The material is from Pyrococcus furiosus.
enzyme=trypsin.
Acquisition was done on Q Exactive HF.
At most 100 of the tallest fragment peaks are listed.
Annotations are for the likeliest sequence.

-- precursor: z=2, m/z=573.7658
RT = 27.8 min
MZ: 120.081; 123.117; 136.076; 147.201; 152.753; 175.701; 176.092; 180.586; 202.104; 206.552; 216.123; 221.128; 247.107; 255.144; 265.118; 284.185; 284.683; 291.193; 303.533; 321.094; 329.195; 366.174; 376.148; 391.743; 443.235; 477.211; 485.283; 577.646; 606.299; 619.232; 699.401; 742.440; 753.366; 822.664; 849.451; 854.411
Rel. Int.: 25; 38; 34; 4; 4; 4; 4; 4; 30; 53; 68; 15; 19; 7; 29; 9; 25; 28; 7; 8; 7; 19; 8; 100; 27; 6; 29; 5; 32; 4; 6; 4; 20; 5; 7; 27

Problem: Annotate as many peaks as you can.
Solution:
y3: 329.195
y4: 443.235
y5: 606.299
y6: 753.366
y7: 854.411
y2-NH3: 255.144
b3-H2O: 376.148
a2: 265.118
immonium F: 120.081
immonium Y: 136.076

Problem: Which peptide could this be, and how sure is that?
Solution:
#1 EYTFYNGPR	0.99

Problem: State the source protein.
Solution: S-methyl-5'-thioadenosine phosphorylase (mtnP, Q8U4Q8), residues 111 to 119.

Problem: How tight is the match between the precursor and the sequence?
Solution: Computed m/z 573.7644, giving +2.5 ppm error.

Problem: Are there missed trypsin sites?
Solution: It has none.

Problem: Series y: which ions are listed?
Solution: y3, y4, y5, y6 and y7.